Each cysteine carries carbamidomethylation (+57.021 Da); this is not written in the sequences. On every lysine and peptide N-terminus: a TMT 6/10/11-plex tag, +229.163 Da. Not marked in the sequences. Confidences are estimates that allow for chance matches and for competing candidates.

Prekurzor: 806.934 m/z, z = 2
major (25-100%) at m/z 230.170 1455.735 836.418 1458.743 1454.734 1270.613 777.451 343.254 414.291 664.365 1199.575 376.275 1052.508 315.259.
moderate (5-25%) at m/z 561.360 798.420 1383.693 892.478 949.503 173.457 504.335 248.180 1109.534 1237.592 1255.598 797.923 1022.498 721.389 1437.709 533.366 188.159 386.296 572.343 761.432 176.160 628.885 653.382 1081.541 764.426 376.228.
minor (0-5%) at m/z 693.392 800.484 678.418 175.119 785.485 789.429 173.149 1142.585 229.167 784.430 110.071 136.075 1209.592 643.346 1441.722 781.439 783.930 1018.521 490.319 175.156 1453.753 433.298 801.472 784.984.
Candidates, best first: {"LAFCDICQK": "99%"}
Elemental formula: C65[13C]8H119N15[15N]2O19S2; Cleavages seen: 8 of 8; Protein match: RAF proto-oncogene serine/threonine-protein kinase (RAF1, P04049); Protein's organism: Homo sapiens; Neutral mass: 1611.853 Da
Ions assigned: whole tag = 230.170; b(5) = 836.418; y(8) = 1270.613; y(4) = 777.451; b(1) = 343.254; b(2) = 414.291; y(3) = 664.365; y(7) = 1199.575; y(1) = 376.275; y(6) = 1052.508; a(1) = 315.259; b(3) = 561.360; parent-NH3²⁺ = 798.420; y(5) = 892.478; b(6) = 949.503; y(2) = 504.335; b(7) = 1109.534; b(8) = 1237.592; parent-H2O²⁺ = 797.923; b(4) = 721.389; a(3) = 533.366; a(2) = 386.296; a(7) = 1081.541; a(4) = 693.392; a(8) = 1209.592

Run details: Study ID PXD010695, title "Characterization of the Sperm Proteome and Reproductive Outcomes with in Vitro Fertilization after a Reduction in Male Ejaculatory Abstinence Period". Sample origin: Homo sapiens. The sample: material: sperm from semen; clinical group: normal. Proteins were proteolysed with trypsin. The instrument was Orbitrap Fusion, and the fragmentation method was HCD.